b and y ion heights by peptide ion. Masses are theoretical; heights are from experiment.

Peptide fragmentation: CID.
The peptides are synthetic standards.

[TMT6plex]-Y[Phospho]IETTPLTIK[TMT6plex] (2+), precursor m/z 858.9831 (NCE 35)
376.276,340 (y1)
473.200,180 (b1)
489.360,150 (y2)
586.284,90 (b2)
590.407,220 (y3)
703.492,30 (y4)
715.327,260 (b3)
800.544,999 (y5)
816.374,80 (b4)
901.592,170 (y6)
917.422,140 (b5)
1002.640,200 (y7)
1127.559,100 (b7)
1131.682,150 (y8)
1244.766,130 (y9)
1341.690,20 (b9)

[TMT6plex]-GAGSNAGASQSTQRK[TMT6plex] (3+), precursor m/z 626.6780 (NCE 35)
188.642,23 (y1^2+)
287.192,418 (b1)
330.721,70 (y3^2+)
358.229,116 (b2)
376.276,256 (y1)
381.245,23 (y4^2+)
415.250,70 (b3)
488.790,93 (y6^2+)
502.282,116 (b4)
532.377,186 (y2)
567.825,116 (y8^2+)
596.336,418 (y9^2+)
616.325,325 (b5)
631.854,23 (y10^2+)
660.435,46 (y3)
687.362,186 (b6)
688.876,163 (y11^2+)
732.392,93 (y12^2+)
744.384,465 (b7)
751.879,279 (b14^2+)
760.903,999 (y13^2+)
761.483,232 (y4)
796.421,256 (y14^2+)
815.421,232 (b8)
848.515,116 (y5)
902.453,93 (b9)
976.574,23 (y6)
1030.511,70 (b10)
1063.606,23 (y7)

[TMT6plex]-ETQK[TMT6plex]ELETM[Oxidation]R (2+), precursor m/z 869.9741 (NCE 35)
322.154,30 (y2)
359.213,420 (b1)
423.202,340 (y3)
460.260,60 (b2)
537.813,60 (b5^2+)
552.245,70 (y4)
576.318,30 (y7^2+)
588.319,100 (b3)
594.355,50 (b6^2+)
640.348,50 (y8^2+)
658.877,759 (b7^2+)
665.329,320 (y5)
690.871,539 (y9^2+)
709.401,110 (b8^2+)
782.918,240 (b9^2+)
794.371,170 (y6)
945.577,150 (b4)
1074.620,759 (b5)
1151.629,90 (y7)
1187.704,130 (b6)
1279.688,30 (y8)
1316.746,999 (b7)
1380.735,120 (y9)
1417.794,90 (b8)
1564.829,130 (b9)

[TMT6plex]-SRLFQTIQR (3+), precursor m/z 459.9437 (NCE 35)
175.119,586 (y1)
237.155,190 (b2^2+)
259.158,52 (y4^2+)
293.697,34 (b3^2+)
303.178,190 (y2)
317.202,103 (b1)
323.188,52 (y5^2+)
367.232,121 (b4^2+)
396.722,52 (y6^2+)
416.262,999 (y3)
431.261,551 (b5^2+)
453.264,155 (y7^2+)
473.303,190 (b2)
481.785,396 (b6^2+)
517.309,620 (y4)
531.314,121 (y8^2+)
538.327,775 (b7^2+)
586.387,86 (b3)
602.356,982 (b8^2+)
645.368,207 (y5)
733.456,52 (b4)
792.436,86 (y6)
861.514,17 (b5)
905.520,52 (y7)
962.562,34 (b6)
1075.646,34 (b7)

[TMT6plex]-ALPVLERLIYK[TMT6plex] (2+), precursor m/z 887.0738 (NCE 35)
301.207,320 (b1)
376.276,200 (y1)
414.291,440 (b2)
461.308,40 (y5^2+)
504.824,40 (b7^2+)
511.344,20 (b3)
539.339,210 (y2)
561.366,30 (b8^2+)
582.371,50 (y7^2+)
610.413,100 (b4)
617.908,20 (b9^2+)
652.423,80 (y3)
680.432,180 (y9^2+)
699.440,130 (b10^2+)
723.497,70 (b5)
736.974,220 (y10^2+)
765.507,130 (y4)
852.539,200 (b6)
921.608,250 (y5)
1008.640,70 (b7)
1050.651,70 (y6)
1121.724,40 (b8)
1163.735,70 (y7)
1234.808,130 (b9)
1262.803,30 (y8)
1359.856,999 (y9)
1397.872,190 (b10)
1472.940,160 (y10)

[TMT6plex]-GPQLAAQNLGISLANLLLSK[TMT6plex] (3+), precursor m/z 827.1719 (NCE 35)
376.276,729 (y1)
384.244,20 (b2)
458.805,20 (y6^2+)
463.308,579 (y2)
512.303,30 (b3)
550.866,30 (y8^2+)
576.392,390 (y3)
594.382,30 (y9^2+)
625.387,40 (b4)
650.924,40 (y10^2+)
689.476,250 (y4)
696.424,70 (b5)
735.977,30 (y12^2+)
767.461,60 (b6)
792.998,70 (y13^2+)
802.560,110 (y5)
857.027,20 (y14^2+)
892.546,20 (y15^2+)
916.603,120 (y6)
928.064,20 (y16^2+)
987.640,100 (y7)
1009.563,999 (b8)
1048.636,10 (y18^2+)
1097.162,10 (y19^2+)
1100.724,20 (y8)
1122.647,100 (b9)
1179.668,40 (b10)
1187.756,40 (y9)
1292.752,160 (b11)
1379.784,20 (b12)
1492.869,20 (b13)
1563.906,20 (b14)

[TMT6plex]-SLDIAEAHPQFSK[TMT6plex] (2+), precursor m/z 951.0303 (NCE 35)
317.202,20 (b1)
376.276,100 (y1)
430.286,30 (b2)
463.308,60 (y2)
545.313,430 (b3)
610.376,100 (y3)
658.397,130 (b4)
678.877,60 (y10^2+)
719.880,20 (b11^2+)
729.434,120 (b5)
738.435,50 (y4)
792.933,20 (y12^2+)
835.488,999 (y5)
858.477,330 (b6)
929.514,490 (b7)
972.546,130 (y6)
1043.583,140 (y7)
1066.573,420 (b8)
1172.626,70 (y8)
1243.663,90 (y9)
1291.684,40 (b10)
1356.747,160 (y10)
1438.753,30 (b11)
1471.774,30 (y11)
1525.785,20 (b12)

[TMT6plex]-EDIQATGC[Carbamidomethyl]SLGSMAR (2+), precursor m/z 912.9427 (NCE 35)
359.213,160 (b1)
377.197,60 (y3)
464.229,70 (y4)
474.240,999 (b2)
521.250,90 (y5)
587.324,250 (b3)
634.334,70 (y6)
715.382,480 (b4)
721.366,110 (y7)
733.840,10 (y14^2+)
786.419,340 (b5)
881.397,490 (y8)
887.467,190 (b6)
938.418,310 (y9)
944.489,80 (b7)
1039.466,370 (y10)
1104.519,110 (b8)
1110.503,440 (y11)
1191.551,70 (b9)
1238.562,350 (y12)
1304.635,80 (b10)
1351.646,699 (y13)
1361.657,60 (b11)
1448.689,70 (b12)
1466.673,200 (y14)
1579.729,40 (b13)
1650.766,100 (b14)

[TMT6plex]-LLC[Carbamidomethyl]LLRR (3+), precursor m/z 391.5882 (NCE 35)
166.114,20 (y2^2+)
175.119,779 (y1)
222.656,80 (y3^2+)
279.198,150 (y4^2+)
331.220,130 (y2)
343.254,519 (b1)
359.213,100 (y5^2+)
415.755,270 (y6^2+)
444.304,240 (y3)
456.338,989 (b2)
499.823,999 (b6^2+)
557.388,200 (y4)
616.369,629 (b3)
717.419,10 (y5)
729.453,250 (b4)
842.537,130 (b5)